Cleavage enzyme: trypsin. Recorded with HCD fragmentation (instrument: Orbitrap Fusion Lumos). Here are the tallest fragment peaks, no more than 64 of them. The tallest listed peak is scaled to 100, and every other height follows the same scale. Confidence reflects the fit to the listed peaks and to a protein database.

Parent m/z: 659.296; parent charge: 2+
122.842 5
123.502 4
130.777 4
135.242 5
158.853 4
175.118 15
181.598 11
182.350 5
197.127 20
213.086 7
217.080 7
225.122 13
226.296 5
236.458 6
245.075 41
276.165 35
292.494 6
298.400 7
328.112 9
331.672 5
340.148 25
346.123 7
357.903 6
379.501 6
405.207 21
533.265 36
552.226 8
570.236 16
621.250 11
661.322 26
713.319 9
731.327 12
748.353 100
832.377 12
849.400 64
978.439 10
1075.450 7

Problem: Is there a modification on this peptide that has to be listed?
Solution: Yes. Mods: cyclisation to pyroglutamate on the N-terminus.

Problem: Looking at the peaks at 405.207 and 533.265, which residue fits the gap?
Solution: Difference 128.058, in line with glutamine (Q) (residue mass 128.059).

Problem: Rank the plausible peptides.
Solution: (pyro)-QLDETSQQETR
Confidence in the match: firm, 99%

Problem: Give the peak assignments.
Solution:
m/z 175.118: y1
m/z 197.127: a2
m/z 217.080: internal DE-CO
m/z 225.122: b2
m/z 245.075: internal DE
m/z 276.165: y2
m/z 328.112: internal DET-H2O
m/z 340.148: b3
m/z 346.123: internal DET
m/z 405.207: y3
m/z 533.265: y4
m/z 552.226: b5-H2O
m/z 570.236: b5
m/z 661.322: y5
m/z 731.327: y6-NH3
m/z 748.353: y6
m/z 832.377: y7-NH3
m/z 849.400: y7
m/z 978.439: y8
m/z 1075.450: y9-H2O

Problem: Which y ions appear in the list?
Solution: y1, y2, y3, y4, y5, y6, y7 and y8.

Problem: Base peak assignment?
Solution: The peak at m/z 748.353 belongs to y6, i.e. the last 6 residues (SQQETR), charge 1+.

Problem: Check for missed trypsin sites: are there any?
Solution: Zero missed sites.